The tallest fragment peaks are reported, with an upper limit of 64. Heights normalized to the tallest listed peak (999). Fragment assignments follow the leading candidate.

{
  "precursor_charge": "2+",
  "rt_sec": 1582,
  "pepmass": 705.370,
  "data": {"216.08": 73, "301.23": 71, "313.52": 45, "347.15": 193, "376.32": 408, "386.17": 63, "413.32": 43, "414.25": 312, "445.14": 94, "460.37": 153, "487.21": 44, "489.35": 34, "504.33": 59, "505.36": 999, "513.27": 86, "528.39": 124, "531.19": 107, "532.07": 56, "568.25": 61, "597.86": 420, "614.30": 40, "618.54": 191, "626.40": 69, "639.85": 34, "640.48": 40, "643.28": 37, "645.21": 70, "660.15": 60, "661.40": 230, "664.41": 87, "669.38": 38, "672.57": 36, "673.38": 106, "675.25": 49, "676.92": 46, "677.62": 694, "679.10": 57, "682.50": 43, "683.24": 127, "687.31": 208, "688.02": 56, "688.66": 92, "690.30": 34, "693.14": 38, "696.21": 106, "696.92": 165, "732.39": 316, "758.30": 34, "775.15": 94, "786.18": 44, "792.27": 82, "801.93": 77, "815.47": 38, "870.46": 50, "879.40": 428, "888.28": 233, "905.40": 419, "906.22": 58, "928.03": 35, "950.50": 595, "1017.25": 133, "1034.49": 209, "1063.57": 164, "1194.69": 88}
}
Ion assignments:
- 376.32: y1 +K(tmt)
- 505.36: y2 +E
- 618.54: y3 +I
- 732.39: y4 +N
- 879.40: y5 +M(ox)
- 950.50: y6 +A
- 1063.57: y7 +L
- 1194.69: y8 +M
- 597.86: y8^2
- 216.08: b2 +SQ
- 347.15: b3 +M
- 460.37: b4 +L
- 531.19: b5 +A
- 792.27: b7 +M(ox)N
- 905.40: b8 +I
- 1034.49: b9 +E
- 487.21: y2-H2O
- 513.27: b5-H2O
- 696.21: precursor-H2O^2
- 906.22: b8 isotope
Candidate: SQMLAM(ox)NIEK(tmt)
ID confidence: 99%
Formula: C56[13C]4H105N14[15N]O19S2 | Theoretical neutral mass: 1408.7257 Da | Share of listed intensity explained: 55% | Backbone bonds with an ion: 8 of 9 | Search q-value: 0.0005 | Source protein: Eukaryotic translation initiation factor 3 subunit E (EIF3E, P60228) | Location: 415-424 | Neutral mass: 1408.725 Da | Order not fixed by the main ion series: S1-Q2

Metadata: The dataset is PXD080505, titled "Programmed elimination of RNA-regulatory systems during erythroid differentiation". The study's record names Homo sapiens and Mus musculus. Enzyme used for proteolysis: trypsin. Fragmentation technique: CID. MS2 resolution: low (0.5 m/z tolerance).